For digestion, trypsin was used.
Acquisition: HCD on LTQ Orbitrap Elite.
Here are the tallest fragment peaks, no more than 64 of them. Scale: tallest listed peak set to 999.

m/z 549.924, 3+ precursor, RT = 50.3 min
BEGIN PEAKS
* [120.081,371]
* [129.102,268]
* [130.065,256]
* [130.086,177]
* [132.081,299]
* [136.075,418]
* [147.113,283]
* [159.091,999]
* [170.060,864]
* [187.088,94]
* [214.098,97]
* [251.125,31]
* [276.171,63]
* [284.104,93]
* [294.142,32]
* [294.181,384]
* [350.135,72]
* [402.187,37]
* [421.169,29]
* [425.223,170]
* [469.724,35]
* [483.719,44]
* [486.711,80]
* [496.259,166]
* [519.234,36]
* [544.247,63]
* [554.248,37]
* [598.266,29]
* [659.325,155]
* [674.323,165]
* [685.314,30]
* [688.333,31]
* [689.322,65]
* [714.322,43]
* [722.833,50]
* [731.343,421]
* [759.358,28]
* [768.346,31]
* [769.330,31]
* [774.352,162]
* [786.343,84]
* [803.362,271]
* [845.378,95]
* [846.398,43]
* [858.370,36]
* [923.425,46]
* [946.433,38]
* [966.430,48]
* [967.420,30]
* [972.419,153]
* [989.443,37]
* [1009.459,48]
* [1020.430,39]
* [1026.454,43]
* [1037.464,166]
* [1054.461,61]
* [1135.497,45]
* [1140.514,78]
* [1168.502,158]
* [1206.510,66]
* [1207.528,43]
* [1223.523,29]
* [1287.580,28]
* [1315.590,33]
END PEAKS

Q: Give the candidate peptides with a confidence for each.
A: WNGRTSTADYAMFK - 0.99

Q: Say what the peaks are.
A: 120.081 -> immonium F | 129.102 -> y1-H2O | 130.086 -> y1-NH3 | 136.075 -> immonium Y | 147.113 -> y1 | 159.091 -> immonium W | 276.171 -> y2-H2O | 284.104 -> b2-NH3 | 294.181 -> y2 | 350.135 -> ADY internal | 421.169 -> ADYA internal | 425.223 -> y3 | 486.711 -> b9-NH3^2 | 496.259 -> y4 | 544.247 -> precursor-NH3^3 | 598.266 -> b5-NH3 | 659.325 -> y5 | 674.323 -> y12^2 | 685.314 -> b6-NH3 | 722.833 -> y13-NH3^2 | 731.343 -> y13^2 | 774.352 -> y6 | 845.378 -> y7 | 946.433 -> y8 | 972.419 -> b9-NH3 | 989.443 -> b9 | 1206.510 -> b11-NH3

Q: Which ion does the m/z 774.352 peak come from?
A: m/z 774.352 is y6: the last 6 residues (DYAMFK), charge 1+.

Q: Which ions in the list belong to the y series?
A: y1, y2, y3, y4, y5, y6, y7, y8, y12 and y13.